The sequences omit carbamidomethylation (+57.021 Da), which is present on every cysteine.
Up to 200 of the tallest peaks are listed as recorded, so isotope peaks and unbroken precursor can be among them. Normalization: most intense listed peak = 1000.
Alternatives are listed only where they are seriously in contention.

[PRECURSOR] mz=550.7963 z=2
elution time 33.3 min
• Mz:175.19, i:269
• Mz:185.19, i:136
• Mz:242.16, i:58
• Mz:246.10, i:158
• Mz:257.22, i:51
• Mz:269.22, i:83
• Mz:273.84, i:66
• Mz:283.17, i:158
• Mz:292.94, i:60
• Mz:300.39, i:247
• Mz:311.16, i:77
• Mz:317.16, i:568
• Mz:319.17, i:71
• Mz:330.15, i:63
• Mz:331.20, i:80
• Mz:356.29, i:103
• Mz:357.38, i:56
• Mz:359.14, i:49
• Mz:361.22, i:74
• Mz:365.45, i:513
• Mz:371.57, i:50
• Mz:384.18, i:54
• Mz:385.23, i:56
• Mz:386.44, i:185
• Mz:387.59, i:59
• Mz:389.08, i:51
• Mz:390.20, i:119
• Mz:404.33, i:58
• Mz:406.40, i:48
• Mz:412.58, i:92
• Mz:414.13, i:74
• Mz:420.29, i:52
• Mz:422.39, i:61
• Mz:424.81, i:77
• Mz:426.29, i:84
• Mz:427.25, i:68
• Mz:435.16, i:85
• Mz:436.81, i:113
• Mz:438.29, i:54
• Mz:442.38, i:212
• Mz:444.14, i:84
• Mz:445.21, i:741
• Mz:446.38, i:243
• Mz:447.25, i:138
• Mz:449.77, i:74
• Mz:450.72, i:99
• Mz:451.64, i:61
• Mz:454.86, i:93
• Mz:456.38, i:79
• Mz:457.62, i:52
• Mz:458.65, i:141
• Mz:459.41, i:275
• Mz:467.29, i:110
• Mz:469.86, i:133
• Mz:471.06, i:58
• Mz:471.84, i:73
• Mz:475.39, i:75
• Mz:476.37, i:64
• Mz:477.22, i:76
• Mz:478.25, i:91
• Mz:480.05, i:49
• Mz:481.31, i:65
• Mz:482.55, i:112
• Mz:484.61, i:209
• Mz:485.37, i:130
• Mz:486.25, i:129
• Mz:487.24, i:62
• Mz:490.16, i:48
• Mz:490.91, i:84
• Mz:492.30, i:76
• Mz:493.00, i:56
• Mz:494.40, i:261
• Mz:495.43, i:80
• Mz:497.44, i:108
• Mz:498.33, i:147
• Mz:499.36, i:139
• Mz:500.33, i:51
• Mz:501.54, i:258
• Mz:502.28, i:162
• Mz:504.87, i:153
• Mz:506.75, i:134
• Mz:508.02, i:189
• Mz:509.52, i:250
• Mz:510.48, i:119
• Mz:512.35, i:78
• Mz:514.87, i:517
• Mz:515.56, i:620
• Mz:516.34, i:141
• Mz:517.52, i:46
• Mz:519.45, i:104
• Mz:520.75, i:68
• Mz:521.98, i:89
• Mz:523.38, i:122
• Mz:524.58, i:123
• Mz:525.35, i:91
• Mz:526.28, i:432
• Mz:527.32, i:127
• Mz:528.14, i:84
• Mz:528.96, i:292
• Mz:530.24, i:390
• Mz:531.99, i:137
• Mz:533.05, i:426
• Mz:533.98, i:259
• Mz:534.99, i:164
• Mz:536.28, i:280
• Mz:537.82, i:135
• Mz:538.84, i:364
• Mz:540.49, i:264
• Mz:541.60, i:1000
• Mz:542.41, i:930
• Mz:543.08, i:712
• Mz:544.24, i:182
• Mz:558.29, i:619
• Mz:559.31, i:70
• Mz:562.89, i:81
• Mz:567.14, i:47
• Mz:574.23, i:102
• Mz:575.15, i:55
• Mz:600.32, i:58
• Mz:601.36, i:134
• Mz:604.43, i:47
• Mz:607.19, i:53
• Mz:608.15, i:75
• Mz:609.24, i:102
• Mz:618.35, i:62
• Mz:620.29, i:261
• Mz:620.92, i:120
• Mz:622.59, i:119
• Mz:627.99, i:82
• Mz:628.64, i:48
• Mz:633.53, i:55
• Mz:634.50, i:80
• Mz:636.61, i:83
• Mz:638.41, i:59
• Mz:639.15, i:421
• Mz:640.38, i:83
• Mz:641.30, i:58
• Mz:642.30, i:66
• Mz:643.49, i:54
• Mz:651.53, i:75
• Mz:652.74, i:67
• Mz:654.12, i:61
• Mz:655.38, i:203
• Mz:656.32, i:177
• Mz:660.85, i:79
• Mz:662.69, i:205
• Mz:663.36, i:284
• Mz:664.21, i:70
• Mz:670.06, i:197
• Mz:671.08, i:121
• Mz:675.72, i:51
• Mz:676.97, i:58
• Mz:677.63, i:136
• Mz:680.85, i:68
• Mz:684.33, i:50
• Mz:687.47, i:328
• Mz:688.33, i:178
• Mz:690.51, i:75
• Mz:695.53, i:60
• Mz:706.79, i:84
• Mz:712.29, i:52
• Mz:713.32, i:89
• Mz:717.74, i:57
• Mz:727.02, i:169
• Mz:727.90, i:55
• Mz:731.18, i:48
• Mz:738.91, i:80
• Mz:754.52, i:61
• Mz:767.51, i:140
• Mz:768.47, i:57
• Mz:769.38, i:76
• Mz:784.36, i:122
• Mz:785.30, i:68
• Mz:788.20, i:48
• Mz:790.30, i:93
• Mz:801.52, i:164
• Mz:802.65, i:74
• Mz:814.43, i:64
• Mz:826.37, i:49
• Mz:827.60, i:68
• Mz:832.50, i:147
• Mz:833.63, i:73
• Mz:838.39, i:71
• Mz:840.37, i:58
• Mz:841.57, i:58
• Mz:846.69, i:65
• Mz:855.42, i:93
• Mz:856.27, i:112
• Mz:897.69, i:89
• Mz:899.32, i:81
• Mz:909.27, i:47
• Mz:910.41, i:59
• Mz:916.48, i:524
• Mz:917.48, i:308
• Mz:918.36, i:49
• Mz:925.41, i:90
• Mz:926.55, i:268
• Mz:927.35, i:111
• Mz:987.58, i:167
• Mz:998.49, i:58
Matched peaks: 175.19 is y1; 185.19 is b2; 246.10 is y2; 317.16 is y3; 414.13 is b4; 445.21 is y4; 446.38 is y4 13C; 541.60 is precursor-H2O²⁺; 543.08 is b5; 544.24 is b5 13C; 558.29 is y5; 559.31 is y5 13C; 638.41 is b6-H2O; 687.47 is y6; 688.33 is y6 13C; 784.36 is b7; 785.30 is b7 13C; 801.52 is y7; 802.65 is y7 13C; 838.39 is b8-NH3; 855.42 is b8; 916.48 is y8; 917.48 is y8 13C; 926.55 is b9; 987.58 is y9
Hits: {"LADNELQAAR": "99%"}
Modified residues: none
Precursor mass error: +14.4 ppm
Cleavages seen: 9 of 9
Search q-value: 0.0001
Order not fixed by the main ion series: none

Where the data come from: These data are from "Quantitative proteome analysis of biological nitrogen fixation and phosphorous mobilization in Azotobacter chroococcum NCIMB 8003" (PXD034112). Recorded for this sample: organism: Azotobacter chroococcum; strain: NCIMB 8003; material: cells. Peptides were produced with trypsin as the protease. Run on Orbitrap Fusion, fragmented with CID. MS2 resolution: low (0.5 m/z tolerance).